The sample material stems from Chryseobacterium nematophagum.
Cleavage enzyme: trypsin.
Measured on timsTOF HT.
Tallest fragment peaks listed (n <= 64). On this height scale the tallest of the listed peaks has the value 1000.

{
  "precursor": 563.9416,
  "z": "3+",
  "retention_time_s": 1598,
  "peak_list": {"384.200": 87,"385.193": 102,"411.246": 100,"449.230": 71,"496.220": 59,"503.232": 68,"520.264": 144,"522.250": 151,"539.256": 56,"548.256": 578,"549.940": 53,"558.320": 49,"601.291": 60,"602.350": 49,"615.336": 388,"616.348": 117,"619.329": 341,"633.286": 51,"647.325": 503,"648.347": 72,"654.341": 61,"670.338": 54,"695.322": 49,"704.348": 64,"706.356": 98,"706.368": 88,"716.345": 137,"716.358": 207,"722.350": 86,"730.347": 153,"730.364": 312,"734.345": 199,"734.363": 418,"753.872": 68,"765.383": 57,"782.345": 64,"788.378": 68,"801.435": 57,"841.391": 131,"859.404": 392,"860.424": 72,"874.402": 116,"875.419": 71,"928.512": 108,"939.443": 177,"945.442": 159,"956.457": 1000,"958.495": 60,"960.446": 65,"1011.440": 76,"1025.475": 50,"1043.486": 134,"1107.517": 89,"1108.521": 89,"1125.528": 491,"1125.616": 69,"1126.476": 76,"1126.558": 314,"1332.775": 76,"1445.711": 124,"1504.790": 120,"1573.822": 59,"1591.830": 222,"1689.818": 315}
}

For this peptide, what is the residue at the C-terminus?
Arginine, written R.

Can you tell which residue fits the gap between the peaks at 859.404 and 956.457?
It works out to 97.053, which fits proline (P) (residue mass 97.053).

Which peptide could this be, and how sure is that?
- RNNYVSPEDGFHVR [secure, 99%]

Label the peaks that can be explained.
384.200  int. FHV
385.193  b3+
411.246  y3+
520.264  a4+
522.250  y9++
548.256  b4+
558.320  y4+
615.336  y5+
619.329  a5+
647.325  b5+
716.345  b6-H2O+
730.364  y6+
734.363  b6+
841.391  y7-H2O+
859.404  y7+
939.443  y8-NH3+
956.457  y8+
960.446  b8+
1025.475  y9-H2O+
1043.486  y9+
1125.528  y10-NH3+